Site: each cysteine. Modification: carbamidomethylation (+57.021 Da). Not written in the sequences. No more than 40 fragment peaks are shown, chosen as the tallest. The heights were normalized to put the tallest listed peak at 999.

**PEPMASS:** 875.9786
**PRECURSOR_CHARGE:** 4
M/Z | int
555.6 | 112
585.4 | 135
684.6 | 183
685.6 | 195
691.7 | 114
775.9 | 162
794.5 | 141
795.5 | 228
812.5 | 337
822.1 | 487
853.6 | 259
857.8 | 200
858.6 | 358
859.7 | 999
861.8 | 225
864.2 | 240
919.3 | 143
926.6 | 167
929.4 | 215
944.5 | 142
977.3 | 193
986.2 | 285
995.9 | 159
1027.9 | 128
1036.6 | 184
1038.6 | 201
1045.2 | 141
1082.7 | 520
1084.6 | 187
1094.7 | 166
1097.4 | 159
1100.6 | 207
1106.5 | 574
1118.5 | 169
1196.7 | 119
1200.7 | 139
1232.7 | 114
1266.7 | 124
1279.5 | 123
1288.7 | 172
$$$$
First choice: TSTER(+10.01)PEVLDK(+8.01)GTVIVGGITYNNLIQSVELAR(+10.01), 90%
Molecular formula: C133[13C]18H254N32[15N]10O51
Theoretical neutral mass: 3499.8880 Da
Mass error: -0.8 ppm
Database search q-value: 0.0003
Protein: Capsular polysaccharide synthesis enzyme CapG (capG, A0A0H3K5M7)
Protein's organism: Staphylococcus aureus
Neutral mass: 3499.885 Da
Residues the ladder does not order: T1-R5, P6-T20, S27-E29
Annotated peaks:
859.7	b(24)(3+)
1106.5	b(31)(3+)
1082.7	b(30)(3+)
822.1	b(23)(3+)
812.5	y(7)
795.5	y(7)-NH3
929.4	y(17)(2+) or b(18)(2+)
1038.6	y(9)
1036.6	b(20)(2+)
684.6	y(6)
1288.7	b(24)(2+)
1118.5	b(21)(2+)
1045.2	b(29)(3+)
794.5	y(7)-H2O or b(7)-NH3
585.4	b(5)
1266.7	y(11)
691.7	b(20)(3+)

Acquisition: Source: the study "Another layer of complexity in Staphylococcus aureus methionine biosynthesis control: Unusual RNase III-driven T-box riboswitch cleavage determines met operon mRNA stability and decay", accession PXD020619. The sample derives from Staphylococcus aureus subsp. aureus str. Newman. Sample conditions: strain: Newman; material: cells; medium: chemically defined medium without methionine; treatment: methionine addition after methionine deprivation; dose: 10 mM methionine. Enzyme: trypsin. The fragment scans are low resolution (about ±0.5 m/z).